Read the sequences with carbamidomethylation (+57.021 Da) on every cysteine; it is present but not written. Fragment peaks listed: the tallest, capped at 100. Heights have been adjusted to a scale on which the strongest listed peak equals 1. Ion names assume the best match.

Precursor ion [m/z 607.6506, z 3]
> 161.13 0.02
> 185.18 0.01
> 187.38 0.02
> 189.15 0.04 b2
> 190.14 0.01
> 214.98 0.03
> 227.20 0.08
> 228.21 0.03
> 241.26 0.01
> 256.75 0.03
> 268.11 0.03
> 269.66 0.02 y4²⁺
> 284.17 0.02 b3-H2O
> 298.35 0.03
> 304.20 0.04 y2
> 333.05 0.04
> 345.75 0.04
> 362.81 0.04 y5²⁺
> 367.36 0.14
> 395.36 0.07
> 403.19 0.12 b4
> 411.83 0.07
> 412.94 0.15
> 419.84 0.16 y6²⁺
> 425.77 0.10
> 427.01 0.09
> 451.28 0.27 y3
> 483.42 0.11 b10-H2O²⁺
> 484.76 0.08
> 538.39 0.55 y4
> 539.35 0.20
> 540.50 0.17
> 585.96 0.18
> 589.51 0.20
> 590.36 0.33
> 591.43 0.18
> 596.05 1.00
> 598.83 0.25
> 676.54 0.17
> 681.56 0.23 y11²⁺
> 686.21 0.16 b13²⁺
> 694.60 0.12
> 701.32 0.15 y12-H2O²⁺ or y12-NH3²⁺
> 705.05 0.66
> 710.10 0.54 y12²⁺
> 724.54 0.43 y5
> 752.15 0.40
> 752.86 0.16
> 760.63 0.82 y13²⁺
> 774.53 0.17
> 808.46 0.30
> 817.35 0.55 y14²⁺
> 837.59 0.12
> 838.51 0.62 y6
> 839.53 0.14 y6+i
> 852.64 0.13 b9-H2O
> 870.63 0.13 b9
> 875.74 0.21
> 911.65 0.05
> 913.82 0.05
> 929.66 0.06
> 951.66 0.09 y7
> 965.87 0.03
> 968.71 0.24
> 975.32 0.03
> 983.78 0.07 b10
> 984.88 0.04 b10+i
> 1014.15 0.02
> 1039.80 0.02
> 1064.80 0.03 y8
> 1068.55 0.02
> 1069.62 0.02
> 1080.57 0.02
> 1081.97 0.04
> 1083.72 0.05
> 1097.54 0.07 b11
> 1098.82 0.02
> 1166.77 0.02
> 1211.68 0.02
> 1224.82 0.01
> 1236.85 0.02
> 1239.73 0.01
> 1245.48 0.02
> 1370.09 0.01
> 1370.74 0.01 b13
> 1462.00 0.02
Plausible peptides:
* GMLTGPVTILNWSFER - 0.99
Matched intensity: 45% | Protein: 5-methyltetrahydropteroyltriglutamate--homocysteine methyltransferase (metE, A6QE38) | Location: 539-554

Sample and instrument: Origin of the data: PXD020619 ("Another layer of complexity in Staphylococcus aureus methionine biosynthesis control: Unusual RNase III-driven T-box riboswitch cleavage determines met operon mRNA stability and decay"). The sample analysed here came from Staphylococcus aureus subsp. aureus str. Newman. Recorded for this sample: strain: Newman; material: cells; medium: chemically defined medium without methionine; treatment: methionine addition after methionine deprivation; dose: 10 mM methionine. Proteins were proteolysed with trypsin. Expect fragment mass errors of up to 0.5 m/z.